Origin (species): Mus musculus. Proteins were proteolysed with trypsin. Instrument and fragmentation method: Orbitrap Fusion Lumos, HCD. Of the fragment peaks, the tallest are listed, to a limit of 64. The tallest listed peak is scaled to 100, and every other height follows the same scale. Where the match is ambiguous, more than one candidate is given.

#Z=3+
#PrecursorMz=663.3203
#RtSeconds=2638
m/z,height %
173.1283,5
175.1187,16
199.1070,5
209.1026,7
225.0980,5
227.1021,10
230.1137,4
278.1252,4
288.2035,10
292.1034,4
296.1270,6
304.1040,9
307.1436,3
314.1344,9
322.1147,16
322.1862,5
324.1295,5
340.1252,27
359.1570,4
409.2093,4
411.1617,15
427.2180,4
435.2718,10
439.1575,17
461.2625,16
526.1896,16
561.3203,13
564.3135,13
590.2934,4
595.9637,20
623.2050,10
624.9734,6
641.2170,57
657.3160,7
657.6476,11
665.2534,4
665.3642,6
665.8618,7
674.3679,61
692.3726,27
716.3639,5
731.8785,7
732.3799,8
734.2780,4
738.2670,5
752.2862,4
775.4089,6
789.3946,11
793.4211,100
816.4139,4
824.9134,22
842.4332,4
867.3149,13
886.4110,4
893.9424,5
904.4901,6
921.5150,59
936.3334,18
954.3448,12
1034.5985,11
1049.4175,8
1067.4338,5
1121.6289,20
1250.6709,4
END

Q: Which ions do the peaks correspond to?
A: 175.1187 (y1); 199.1070 (internal PE-CO); 209.1026 (internal HA); 225.0980 (internal SH); 227.1021 (internal PE); 230.1137 (internal TQ); 314.1344 (internal PES); 322.1147 (b3-H2O); 322.1862 (y2); 324.1295 (internal HAD); 340.1252 (b3); 359.1570 (internal TQE); 411.1617 (b4); 427.2180 (internal PESI); 435.2718 (y3); 439.1575 (internal HADD); 461.2625 (y7(2+)); 526.1896 (b5); 561.3203 (y9(2+)); 564.3135 (y4); 595.9637 (y15(3+)); 623.2050 (b6-H2O); 624.9734 (y16(3+)); 641.2170 (b6); 657.3160 (p-H2O(3+)); 657.6476 (p-NH3(3+)); 665.3642 (y11-H2O(2+)); 665.8618 (y11-H2O(2+) iso1); 674.3679 (y11(2+)); 692.3726 (y5); 731.8785 (y12(2+)); 732.3799 (y12(2+) iso1); 738.2670 (b7); 775.4089 (y6-H2O); 789.3946 (y13(2+)); 793.4211 (y6); 824.9134 (y14(2+)); 867.3149 (b8); 904.4901 (y7-NH3); 921.5150 (y7); 936.3334 (b9-H2O); 954.3448 (b9); 1034.5985 (y8); 1049.4175 (b10-H2O); 1067.4338 (b10); 1121.6289 (y9); 1250.6709 (y10)

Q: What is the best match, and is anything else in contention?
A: DSHADDPESIKTQELFR, probability 0.99